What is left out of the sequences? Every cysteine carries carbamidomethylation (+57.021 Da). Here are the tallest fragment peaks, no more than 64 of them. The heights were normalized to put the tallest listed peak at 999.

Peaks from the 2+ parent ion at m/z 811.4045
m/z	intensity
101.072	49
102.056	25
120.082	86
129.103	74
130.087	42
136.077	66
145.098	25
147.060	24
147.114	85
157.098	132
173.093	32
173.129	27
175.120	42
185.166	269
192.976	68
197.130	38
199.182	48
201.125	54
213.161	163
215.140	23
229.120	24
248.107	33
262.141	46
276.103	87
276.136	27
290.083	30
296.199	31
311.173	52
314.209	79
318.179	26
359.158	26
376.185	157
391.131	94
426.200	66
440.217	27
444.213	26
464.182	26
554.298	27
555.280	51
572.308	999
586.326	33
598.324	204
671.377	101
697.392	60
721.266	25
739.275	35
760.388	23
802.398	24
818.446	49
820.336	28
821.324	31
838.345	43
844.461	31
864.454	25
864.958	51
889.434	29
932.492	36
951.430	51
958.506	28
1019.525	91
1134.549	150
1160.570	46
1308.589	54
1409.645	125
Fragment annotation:
147.114  y1 +K
262.141  y2 +D
376.185  y3 +N
572.308  y5 +PV
671.377  y6 +V
818.446  y7 +F
932.492  y8 +N
1019.525  y9 +S
1134.549  y10 +D
157.098  b1 +[Carbamyl]-I
951.430  b8
130.087  y1-17
359.158  y3-17
554.298  y5-18
555.280  y5-17
129.103  a1
802.398  parent-18^2
173.129  int VT-28
197.130  int VP
201.125  int VT
296.199  int VPV
311.173  int PVN
426.200  int PVND
464.182  int DSNF
120.082  imm(F)
Candidate: [Carbamyl]-IVTMDSNFVPVNDK
Est. probability: 99%
Chemical formula: C70H112N18O24S; Mass error: +7.8 ppm; Intensity explained: 54%; Cleavages seen: 10 of 13; Protein: Alpha-2-macroglobulin-like protein 1 (A2ML1, A8K2U0); Measured neutral mass: 1620.794 Da; Order not shown by the fragments: V2-M4, P10-V11

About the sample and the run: The sample material stems from Homo sapiens. Sample details: material: saliva; clinical group: healthy; fraction: 2. The digesting enzyme was trypsin. The data were collected using HCD fragmentation.